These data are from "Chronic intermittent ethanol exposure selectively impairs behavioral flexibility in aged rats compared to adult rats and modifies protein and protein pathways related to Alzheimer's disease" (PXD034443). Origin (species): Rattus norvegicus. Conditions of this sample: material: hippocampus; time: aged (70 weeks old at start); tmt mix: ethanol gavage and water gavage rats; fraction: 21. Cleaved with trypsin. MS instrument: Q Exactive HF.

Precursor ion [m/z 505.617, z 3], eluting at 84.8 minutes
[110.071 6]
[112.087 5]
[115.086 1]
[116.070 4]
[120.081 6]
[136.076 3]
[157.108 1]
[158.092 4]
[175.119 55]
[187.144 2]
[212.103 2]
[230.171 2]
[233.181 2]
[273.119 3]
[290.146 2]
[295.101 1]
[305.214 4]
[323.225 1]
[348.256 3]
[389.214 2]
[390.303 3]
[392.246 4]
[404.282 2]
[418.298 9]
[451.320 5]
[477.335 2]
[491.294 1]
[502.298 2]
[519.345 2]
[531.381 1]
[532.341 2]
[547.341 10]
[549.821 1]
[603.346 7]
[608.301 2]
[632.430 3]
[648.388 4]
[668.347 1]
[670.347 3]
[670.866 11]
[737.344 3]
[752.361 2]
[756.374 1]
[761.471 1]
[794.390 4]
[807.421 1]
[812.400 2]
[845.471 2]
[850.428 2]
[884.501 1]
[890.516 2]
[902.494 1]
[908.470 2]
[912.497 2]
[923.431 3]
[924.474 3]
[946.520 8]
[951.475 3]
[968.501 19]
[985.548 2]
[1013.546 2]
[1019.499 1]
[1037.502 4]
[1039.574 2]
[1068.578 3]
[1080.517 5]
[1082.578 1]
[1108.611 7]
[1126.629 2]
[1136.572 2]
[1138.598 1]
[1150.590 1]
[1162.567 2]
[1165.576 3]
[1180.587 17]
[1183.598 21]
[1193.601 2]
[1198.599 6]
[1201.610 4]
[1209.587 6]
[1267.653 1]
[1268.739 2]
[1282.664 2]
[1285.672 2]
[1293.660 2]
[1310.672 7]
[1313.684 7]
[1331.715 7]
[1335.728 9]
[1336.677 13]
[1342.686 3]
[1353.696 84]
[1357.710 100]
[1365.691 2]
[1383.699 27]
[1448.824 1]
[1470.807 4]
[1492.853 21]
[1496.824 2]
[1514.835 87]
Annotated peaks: {"175.119": "y1+", "290.146": "y2+", "389.214": "y3+", "502.298": "y4+", "603.346": "y5+", "968.501": "y8+", "418.298": "b1+", "547.341": "b2+", "648.388": "b3+", "761.471": "b4+", "912.497": "b5+", "1013.546": "b6+", "1126.629": "b7+", "157.108": "y1-H2O+", "158.092": "y1-NH3+", "273.119": "y2-NH3+", "737.344": "y6-NH3+", "850.428": "y7-NH3+", "951.475": "y8-NH3+", "1080.517": "y9-NH3+", "1108.611": "b7-H2O+", "390.303": "a1+", "519.345": "a2+", "884.501": "a5+", "985.548": "a6+", "1514.835": "parent+", "112.087": "R-NH3 immonium", "305.214": "tag ion"}
Sequence: [TMTpro]-LETLETIVDR and a sodium ion in place of a proton (+21.982 Da), position not fixed by the fragments - 0.90
Protein match: Protein kinase AMP-activated non-catalytic subunit gamma 2 (Prkag2, A0A140UHX4)
Protein positions: 512-521
Species: Rattus norvegicus